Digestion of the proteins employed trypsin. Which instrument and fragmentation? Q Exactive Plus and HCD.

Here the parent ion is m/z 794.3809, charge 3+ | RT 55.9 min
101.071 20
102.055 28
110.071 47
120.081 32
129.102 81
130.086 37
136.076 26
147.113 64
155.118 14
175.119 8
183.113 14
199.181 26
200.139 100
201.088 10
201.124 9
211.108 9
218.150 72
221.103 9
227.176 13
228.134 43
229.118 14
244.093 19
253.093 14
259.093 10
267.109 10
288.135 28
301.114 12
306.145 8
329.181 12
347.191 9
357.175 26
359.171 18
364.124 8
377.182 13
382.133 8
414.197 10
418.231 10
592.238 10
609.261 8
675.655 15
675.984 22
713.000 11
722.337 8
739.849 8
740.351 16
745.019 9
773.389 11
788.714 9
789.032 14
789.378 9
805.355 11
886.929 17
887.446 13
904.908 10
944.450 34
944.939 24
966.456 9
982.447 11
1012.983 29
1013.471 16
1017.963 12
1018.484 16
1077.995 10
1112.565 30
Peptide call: no reliable match